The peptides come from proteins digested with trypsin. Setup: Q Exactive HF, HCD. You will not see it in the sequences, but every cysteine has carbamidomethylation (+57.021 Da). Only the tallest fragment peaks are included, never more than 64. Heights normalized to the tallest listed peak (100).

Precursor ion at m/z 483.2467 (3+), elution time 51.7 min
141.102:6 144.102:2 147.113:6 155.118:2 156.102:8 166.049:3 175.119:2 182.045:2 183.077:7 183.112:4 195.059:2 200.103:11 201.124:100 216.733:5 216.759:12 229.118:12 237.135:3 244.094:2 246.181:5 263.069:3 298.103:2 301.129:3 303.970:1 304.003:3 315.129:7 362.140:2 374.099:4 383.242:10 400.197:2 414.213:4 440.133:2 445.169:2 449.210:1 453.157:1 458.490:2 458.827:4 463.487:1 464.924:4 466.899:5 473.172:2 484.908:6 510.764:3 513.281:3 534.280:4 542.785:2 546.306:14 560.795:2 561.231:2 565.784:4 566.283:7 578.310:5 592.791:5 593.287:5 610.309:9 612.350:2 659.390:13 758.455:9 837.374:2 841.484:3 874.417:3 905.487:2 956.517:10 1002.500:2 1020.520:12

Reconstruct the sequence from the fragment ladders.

The 3+ precursor at m/z 483.2467 corresponds to a neutral mass of 1446.718 Da.

From a start of water plus a proton (19.018), the y ions read from the C-terminal end:
y1 147.113: +128.095 = K
y2 246.181: +99.068 = V
y3 383.242: +137.061 = H
y4 546.306: +163.064 = Y
y5 659.390: +113.084 = L/I
y6 758.455: +99.065 = V
y7 905.487: +147.032 = M(+15.99)
y8 1020.520: +115.033 = D
Mass difference, last y ion to MH+: 427.21 = an unread stretch

That gives {427.21}DM(ox)VLYHVK; these steps do not settle the rest. Each L may be isoleucine.

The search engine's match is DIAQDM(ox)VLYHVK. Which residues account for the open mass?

427.21 = DIAQ (calculated 427.207)
Total: 1446.718 Da calculated, 1446.718 Da from the precursor.

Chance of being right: 99%
Interpreted peaks: 147.113 (y1), 200.103 (internal AQ), 201.124 (a2), 229.118 (b2), 237.135 (internal HV), 244.094 (internal QD), 246.181 (y2), 263.069 (internal DM(ox)), 301.129 (internal YH), 315.129 (internal AQD), 362.140 (internal DM(ox)V), 383.242 (y3), 400.197 (internal YHV), 414.213 (internal LYH), 510.764 (y8²⁺), 513.281 (internal VLYH), 546.306 (y4), 565.784 (y9-H2O²⁺), 566.283 (y9-NH3²⁺), 578.310 (y10-CH4SO²⁺), 610.309 (y10²⁺), 659.390 (y5), 758.455 (y6), 905.487 (y7), 956.517 (y8-CH4SO), 1002.500 (y8-H2O), 1020.520 (y8)